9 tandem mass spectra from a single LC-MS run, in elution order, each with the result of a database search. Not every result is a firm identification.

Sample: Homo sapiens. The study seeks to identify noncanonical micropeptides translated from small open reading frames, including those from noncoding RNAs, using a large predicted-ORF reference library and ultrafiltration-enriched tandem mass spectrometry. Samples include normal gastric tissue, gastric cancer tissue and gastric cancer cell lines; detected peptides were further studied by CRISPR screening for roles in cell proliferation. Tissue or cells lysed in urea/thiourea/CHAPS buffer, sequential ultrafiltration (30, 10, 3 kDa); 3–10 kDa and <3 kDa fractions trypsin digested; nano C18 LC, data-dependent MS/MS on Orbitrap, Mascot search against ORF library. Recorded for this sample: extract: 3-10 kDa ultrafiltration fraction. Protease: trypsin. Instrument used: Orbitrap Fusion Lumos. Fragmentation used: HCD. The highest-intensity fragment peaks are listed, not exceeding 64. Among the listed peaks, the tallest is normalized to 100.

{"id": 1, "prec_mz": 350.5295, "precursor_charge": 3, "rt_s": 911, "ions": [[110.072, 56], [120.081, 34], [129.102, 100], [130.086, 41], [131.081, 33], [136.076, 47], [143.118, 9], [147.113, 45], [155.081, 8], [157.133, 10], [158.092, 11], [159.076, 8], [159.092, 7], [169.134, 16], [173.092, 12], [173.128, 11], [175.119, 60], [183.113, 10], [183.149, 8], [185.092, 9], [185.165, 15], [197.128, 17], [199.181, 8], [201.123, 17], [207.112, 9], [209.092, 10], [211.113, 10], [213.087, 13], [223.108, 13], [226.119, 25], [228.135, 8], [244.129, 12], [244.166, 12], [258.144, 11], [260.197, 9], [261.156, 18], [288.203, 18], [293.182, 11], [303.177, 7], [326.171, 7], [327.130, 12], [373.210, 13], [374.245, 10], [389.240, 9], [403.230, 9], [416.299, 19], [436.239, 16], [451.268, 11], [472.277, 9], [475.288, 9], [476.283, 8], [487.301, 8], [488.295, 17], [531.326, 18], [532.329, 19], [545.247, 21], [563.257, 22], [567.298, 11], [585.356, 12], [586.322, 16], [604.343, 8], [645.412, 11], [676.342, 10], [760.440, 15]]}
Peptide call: [+26.0157]-EGVHGGLINK (good)
Calculated mass: 1048.5665 Da
Error: +0.1 ppm
Bond coverage: 5 of 9
Organism: Homo sapiens
Measured neutral mass: 1048.567 Da
Matched peaks: [(147.113, "y1 +K"), (261.156, "y2 +N"), (131.081, "y2^2"), (244.166, "y4^2 +LI"), (213.087, "b2 +[+26.0157]-EG"), (563.257, "b6"), (676.342, "b7 +L"), (129.102, "y1-H2O"), (130.086, "y1-NH3"), (244.129, "y2-NH3"), (545.247, "b6-H2O"), (185.092, "a2"), (228.135, "GGL internal"), (110.072, "imm H")]

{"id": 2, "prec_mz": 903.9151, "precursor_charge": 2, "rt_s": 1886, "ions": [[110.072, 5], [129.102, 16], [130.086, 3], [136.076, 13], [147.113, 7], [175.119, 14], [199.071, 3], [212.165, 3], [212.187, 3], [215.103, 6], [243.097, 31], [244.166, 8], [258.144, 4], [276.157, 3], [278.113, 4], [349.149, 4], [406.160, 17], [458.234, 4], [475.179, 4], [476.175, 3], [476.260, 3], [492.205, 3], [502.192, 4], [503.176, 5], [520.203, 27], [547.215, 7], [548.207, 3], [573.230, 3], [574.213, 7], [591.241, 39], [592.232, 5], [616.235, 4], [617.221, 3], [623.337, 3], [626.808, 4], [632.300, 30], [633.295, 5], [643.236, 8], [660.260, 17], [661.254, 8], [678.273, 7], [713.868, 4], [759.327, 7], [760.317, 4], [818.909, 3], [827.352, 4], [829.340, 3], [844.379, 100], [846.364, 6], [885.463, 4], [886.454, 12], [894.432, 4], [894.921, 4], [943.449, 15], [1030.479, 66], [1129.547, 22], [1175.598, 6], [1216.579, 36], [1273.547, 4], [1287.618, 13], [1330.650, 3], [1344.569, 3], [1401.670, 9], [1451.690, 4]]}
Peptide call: [+26.0157]-TDYNASVSVPDSSGPER (fair)
Measured neutral mass: 1805.816 Da
Matched peaks: [(175.119, "y1 +R"), (458.234, "y4 +GPE"), (632.300, "y6 +SS"), (844.379, "y8 +PD"), (943.449, "y9 +V"), (1030.479, "y10 +S"), (1129.547, "y11 +V"), (1216.579, "y12 +S"), (1287.618, "y13 +A"), (1401.670, "y14 +N"), (243.097, "b2 +[+26.0157]-TD"), (406.160, "b3 +Y"), (520.203, "b4 +N"), (591.241, "b5 +A"), (678.273, "b6 +S"), (827.352, "y8-NH3"), (502.192, "b4-H2O"), (503.176, "b4-NH3"), (573.230, "b5-H2O"), (574.213, "b5-NH3"), (660.260, "b6-H2O"), (759.327, "b7-H2O"), (760.317, "b7-NH3"), (846.364, "b8-H2O"), (215.103, "a2"), (492.205, "a4"), (258.144, "ASV internal"), (278.113, "YN internal"), (349.149, "YNA internal"), (136.076, "imm Y")]

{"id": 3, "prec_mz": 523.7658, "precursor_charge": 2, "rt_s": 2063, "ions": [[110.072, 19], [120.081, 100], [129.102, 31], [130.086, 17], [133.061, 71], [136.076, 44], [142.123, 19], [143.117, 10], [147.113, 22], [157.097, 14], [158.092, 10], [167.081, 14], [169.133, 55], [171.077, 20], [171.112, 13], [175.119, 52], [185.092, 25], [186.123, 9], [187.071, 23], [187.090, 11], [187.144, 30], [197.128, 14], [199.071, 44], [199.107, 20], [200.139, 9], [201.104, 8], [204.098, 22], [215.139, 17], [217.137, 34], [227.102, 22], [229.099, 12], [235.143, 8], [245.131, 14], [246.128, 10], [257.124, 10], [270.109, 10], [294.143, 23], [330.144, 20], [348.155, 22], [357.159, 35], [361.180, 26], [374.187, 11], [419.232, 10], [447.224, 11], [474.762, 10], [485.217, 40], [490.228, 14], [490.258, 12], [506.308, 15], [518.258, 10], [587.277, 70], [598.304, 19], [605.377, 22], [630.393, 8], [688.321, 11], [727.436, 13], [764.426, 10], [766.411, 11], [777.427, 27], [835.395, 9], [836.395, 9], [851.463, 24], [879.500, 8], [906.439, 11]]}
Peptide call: [+26.0157]-DGAGDVAFIR (fair)
Measured neutral mass: 1045.517 Da
Matched peaks: [(175.119, "y1 +R"), (506.308, "y4 +AFI"), (605.377, "y5 +V"), (777.427, "y7 +GD"), (199.071, "b2 +[+26.0157]-DG"), (270.109, "b3 +A"), (158.092, "y1-NH3"), (171.077, "a2"), (120.081, "imm F")]

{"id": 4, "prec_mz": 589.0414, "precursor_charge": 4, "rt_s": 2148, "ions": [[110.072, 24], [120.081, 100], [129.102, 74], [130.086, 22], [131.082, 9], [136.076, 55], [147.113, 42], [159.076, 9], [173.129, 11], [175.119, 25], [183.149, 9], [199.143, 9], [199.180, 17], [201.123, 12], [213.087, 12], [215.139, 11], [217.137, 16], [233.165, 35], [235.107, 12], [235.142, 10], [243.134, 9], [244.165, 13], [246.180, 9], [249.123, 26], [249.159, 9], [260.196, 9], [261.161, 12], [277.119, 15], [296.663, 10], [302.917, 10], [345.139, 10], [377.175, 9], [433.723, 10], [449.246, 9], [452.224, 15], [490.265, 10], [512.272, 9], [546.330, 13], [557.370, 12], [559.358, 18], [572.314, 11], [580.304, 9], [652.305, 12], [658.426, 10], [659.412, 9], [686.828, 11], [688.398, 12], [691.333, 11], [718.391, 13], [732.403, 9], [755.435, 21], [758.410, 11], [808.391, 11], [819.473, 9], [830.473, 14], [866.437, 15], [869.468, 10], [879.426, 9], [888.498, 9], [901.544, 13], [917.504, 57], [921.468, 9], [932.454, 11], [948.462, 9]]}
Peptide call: LSHNPAGTSVQNMFHWTQAVK (good)
Formula: C104H157N31O30S
Calculated mass: 2352.1433 Da
Error: -2.9 ppm
Bond coverage: 7 of 20
Organism: Homo sapiens
Measured neutral mass: 2352.136 Da
Matched peaks: [(147.113, "y1 +K"), (246.180, "y2 +V"), (546.330, "y5 +TQA"), (732.403, "y6 +W"), (869.468, "y7 +H"), (201.123, "b2 +LS"), (452.224, "b4 +HN"), (129.102, "y1-H2O"), (130.086, "y1-NH3"), (686.828, "y11-NH3^2"), (173.129, "a2"), (110.072, "imm H"), (120.081, "imm F")]

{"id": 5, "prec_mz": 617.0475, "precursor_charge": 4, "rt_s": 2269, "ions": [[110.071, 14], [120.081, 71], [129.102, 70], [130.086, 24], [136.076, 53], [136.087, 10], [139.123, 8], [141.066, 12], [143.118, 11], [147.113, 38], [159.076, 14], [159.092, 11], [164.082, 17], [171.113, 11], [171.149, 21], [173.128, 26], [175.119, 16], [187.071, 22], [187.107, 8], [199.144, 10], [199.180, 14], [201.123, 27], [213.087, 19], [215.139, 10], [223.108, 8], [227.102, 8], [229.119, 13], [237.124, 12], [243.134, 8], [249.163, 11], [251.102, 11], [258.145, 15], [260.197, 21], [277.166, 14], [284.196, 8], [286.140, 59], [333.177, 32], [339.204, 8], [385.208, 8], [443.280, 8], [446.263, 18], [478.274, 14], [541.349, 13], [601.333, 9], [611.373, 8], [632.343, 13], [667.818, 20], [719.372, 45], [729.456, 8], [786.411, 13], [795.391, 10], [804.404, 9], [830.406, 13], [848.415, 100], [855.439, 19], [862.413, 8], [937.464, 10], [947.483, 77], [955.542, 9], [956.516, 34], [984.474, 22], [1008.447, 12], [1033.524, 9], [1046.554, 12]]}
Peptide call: [+26.0157]-LRFPAEDEFPDLSAHNNHMAK (speculative)
Measured neutral mass: 2464.161 Da
Matched peaks: [(147.113, "y1 +K"), (667.818, "y12^2"), (443.280, "b3 +[+26.0157]-LRF"), (611.373, "b5 +PA"), (855.439, "b7 +ED"), (984.474, "b8 +E"), (129.102, "y1-H2O"), (130.086, "y1-NH3"), (201.123, "y2-NH3"), (110.071, "imm H"), (120.081, "imm F")]

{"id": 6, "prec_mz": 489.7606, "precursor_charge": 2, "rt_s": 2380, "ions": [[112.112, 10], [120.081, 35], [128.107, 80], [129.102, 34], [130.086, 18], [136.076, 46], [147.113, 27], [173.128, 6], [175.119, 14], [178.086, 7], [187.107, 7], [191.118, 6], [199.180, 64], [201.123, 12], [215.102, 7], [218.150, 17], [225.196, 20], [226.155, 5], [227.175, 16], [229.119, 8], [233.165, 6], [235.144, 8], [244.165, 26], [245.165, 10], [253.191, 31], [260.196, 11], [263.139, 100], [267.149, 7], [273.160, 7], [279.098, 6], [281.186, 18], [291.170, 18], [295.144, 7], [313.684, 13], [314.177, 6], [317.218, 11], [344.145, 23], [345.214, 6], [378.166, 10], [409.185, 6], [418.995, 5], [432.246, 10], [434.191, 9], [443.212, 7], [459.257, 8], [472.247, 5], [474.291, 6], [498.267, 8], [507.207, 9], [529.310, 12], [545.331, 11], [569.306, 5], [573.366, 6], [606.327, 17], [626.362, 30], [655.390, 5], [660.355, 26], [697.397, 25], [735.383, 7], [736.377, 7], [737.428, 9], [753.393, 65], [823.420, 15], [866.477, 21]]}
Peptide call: [+42.0106]-LYDIDVAK (good)
Formula: C45H71N9O15
Calculated mass: 977.5070 Da
Error: -0.3 ppm
Bond coverage: 7 of 7
Organism: Homo sapiens
Measured neutral mass: 977.507 Da
Matched peaks: [(147.113, "y1 +K"), (218.150, "y2 +A"), (317.218, "y3 +V"), (432.246, "y4 +D"), (545.331, "y5 +I"), (660.355, "y6 +D"), (823.420, "y7 +Y"), (434.191, "b3 +[+42.0106]-LYD"), (129.102, "y1-H2O"), (130.086, "y1-NH3"), (201.123, "y2-NH3"), (128.107, "a1"), (291.170, "a2"), (344.145, "DID internal"), (443.212, "DIDV internal"), (507.207, "YDID internal"), (136.076, "imm Y")]

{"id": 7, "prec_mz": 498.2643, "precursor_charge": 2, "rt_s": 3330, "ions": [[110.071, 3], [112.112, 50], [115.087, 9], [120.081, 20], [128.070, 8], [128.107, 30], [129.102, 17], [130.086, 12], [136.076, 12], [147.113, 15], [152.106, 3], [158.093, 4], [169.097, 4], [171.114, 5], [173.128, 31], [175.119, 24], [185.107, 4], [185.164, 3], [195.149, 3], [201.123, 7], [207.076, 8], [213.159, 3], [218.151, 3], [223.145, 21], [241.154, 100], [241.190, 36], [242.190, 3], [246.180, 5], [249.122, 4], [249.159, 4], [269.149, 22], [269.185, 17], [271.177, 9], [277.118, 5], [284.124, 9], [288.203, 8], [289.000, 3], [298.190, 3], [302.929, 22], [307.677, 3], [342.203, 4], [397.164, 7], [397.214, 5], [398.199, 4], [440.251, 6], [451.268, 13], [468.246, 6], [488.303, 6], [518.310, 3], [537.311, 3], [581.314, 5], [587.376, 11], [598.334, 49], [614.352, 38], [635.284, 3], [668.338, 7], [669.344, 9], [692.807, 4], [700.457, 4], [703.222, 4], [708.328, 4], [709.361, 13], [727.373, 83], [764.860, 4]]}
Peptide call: [+26.0157]-ELEFYLR (good)
Calculated mass: 994.5124 Da
Error: +1.7 ppm
Bond coverage: 5 of 6
Organism: Homo sapiens
Measured neutral mass: 994.514 Da
Matched peaks: [(175.119, "y1 +R"), (288.203, "y2 +L"), (451.268, "y3 +Y"), (598.334, "y4 +F"), (727.373, "y5 +E"), (269.149, "b2 +[+26.0157]-EL"), (398.199, "b3 +E"), (708.328, "b5 +FY"), (158.093, "y1-NH3"), (271.177, "y2-NH3"), (581.314, "y4-NH3"), (709.361, "y5-H2O"), (128.070, "a1"), (241.154, "a2"), (249.122, "EF-CO internal"), (277.118, "EF internal"), (120.081, "imm F"), (136.076, "imm Y")]

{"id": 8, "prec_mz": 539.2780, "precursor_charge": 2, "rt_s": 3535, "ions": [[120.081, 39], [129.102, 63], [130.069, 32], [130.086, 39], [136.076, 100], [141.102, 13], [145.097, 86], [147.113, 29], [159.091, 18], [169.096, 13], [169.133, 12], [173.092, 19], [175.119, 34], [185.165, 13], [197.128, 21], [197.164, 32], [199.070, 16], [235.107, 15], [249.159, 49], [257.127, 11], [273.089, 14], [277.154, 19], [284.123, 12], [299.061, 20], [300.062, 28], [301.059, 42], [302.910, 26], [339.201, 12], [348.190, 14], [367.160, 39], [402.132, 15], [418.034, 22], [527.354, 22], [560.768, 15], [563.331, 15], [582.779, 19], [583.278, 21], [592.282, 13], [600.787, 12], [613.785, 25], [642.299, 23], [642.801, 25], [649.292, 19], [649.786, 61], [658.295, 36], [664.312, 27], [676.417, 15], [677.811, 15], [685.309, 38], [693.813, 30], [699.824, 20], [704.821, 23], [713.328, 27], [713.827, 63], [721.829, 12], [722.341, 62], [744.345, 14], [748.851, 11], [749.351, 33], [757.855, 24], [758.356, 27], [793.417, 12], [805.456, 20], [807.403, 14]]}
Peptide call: [+26.0157]-MDELQLFR (speculative)
Measured neutral mass: 1076.541 Da
Matched peaks: [(175.119, "y1 +R"), (563.331, "y4 +QLF"), (676.417, "y5 +L"), (805.456, "y6 +E"), (273.089, "b2 +[+26.0157]-MD"), (402.132, "b3 +E"), (130.069, "a1"), (120.081, "imm F")]

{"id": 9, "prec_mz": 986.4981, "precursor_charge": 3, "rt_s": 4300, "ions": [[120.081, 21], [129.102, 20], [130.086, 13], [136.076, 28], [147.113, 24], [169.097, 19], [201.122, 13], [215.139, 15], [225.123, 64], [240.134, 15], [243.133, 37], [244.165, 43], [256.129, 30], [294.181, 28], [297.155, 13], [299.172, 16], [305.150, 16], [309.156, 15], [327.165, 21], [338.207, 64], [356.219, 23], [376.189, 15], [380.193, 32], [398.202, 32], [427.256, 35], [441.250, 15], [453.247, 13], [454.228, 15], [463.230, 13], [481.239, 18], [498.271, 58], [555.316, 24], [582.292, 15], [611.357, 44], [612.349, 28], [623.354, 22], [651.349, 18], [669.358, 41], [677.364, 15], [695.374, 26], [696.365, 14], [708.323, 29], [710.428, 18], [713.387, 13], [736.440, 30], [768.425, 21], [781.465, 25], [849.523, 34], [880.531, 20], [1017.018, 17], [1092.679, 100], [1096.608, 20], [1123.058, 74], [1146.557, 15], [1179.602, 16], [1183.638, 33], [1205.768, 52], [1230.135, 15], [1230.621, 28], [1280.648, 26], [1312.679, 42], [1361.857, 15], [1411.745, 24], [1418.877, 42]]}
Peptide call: TGPAATTLPDGAAAESLVESSEVAVIGFFK + a sodium ion in place of a proton (+21.982 Da) (site open) (good)
Organism: Homo sapiens
Measured neutral mass: 2956.472 Da
Matched peaks: [(147.113, "y1 +K"), (294.181, "y2 +F"), (441.250, "y3 +F"), (498.271, "y4 +G"), (611.357, "y5 +I"), (710.428, "y6 +V"), (781.465, "y7 +A"), (880.531, "y8 +V"), (1096.608, "y10 +SE"), (1183.638, "y11 +S"), (1312.679, "y12 +E"), (1411.745, "y13 +V"), (1123.058, "y22^2"), (1179.602, "y23^2 +L"), (1230.135, "y24^2 +T"), (1280.648, "y25^2 +T"), (256.129, "b3 +TGP"), (327.165, "b4 +A"), (398.202, "b5 +A"), (713.387, "b8 +TTL"), (1146.557, "b13"), (129.102, "y1-H2O"), (130.086, "y1-NH3"), (309.156, "b4-H2O"), (380.193, "b5-H2O"), (481.239, "b6-H2O"), (582.292, "b7-H2O"), (695.374, "b8-H2O"), (299.172, "a4"), (169.097, "PA internal"), (201.122, "SL internal"), (215.139, "TL internal"), (240.134, "PAA internal"), (297.155, "GPAA internal"), (555.316, "PAATTL internal"), (120.081, "imm F")]